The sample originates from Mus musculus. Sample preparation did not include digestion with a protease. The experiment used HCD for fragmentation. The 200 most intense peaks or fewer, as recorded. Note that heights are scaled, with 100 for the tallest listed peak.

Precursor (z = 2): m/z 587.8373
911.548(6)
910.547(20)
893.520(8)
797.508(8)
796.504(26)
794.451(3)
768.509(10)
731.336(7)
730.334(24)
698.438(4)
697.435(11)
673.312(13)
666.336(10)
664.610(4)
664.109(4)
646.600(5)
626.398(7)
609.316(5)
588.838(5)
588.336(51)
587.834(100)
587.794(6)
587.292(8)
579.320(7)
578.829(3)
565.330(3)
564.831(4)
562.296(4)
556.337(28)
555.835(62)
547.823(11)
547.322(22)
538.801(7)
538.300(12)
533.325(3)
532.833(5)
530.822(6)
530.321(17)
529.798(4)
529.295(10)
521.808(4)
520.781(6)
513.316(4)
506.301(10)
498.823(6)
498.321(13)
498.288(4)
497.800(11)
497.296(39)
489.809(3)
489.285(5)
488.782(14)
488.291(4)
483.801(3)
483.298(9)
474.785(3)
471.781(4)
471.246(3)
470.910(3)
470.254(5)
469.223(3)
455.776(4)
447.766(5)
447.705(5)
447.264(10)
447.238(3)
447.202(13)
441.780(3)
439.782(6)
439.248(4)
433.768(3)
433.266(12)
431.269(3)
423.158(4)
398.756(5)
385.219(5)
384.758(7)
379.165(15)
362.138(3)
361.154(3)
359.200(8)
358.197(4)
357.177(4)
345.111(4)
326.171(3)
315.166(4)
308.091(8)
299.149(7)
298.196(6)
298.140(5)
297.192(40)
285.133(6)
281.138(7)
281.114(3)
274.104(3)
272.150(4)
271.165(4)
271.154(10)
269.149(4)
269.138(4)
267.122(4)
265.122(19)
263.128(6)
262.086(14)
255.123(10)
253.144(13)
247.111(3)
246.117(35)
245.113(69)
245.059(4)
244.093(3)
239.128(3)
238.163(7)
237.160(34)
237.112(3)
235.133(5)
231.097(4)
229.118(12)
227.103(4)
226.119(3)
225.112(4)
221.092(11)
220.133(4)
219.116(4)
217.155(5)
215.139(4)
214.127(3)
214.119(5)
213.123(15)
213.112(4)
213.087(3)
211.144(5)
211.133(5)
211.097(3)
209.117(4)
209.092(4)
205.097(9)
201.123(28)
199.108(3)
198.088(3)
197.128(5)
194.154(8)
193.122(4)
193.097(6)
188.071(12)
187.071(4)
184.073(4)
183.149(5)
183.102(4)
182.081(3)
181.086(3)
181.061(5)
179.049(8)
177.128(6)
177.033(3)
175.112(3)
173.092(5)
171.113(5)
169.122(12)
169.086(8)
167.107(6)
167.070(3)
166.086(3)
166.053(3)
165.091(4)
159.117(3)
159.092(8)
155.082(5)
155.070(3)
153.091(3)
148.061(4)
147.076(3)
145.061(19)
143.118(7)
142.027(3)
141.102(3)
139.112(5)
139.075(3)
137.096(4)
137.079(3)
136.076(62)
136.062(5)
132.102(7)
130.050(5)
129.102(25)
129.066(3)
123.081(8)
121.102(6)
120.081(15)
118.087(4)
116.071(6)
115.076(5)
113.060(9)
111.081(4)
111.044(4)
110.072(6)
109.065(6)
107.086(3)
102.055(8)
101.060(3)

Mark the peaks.
y1 = 118.087; a2 = 201.123; b2 = 229.118; y2-H2O = 247.111; y2 = 265.122; y3-CH4SO = 315.166; y3-H2O = 361.154; y3-NH3 = 362.138; y3 = 379.165; b3 = 385.219; b7^2 = 398.756; b8-NH3^2 = 447.264; b8-NH3^2 iso1 = 447.766; b8^2 = 455.776; y9-CH4SO^2 = 498.321; y9-CH4SO^2 iso1 = 498.823; b4 = 513.316; b9-NH3^2 = 520.781; y9-NH3^2 = 521.808; b9^2 = 529.295; b9^2 iso1 = 529.798; y9^2 = 530.321; y9^2 iso1 = 530.822; prec-CH4SO^2 = 555.835; prec-CH4SO^2 iso1 = 556.337; prec-H2O^2 = 578.829; prec-NH3^2 = 579.320; prec^2 = 587.834; prec^2 iso1 = 588.336; prec^2 iso2 = 588.838; b5 = 626.398; b6 = 697.435; b6 iso1 = 698.438; a7 = 768.509; b7 = 796.504; b7 iso1 = 797.508; b8-NH3 = 893.520; b8 = 910.547; b8 iso1 = 911.548

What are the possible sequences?
  DLRKLAVNM(+15.99)V (99%)

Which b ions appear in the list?
b2, b3, b4, b5, b6, b7, b8 and b9.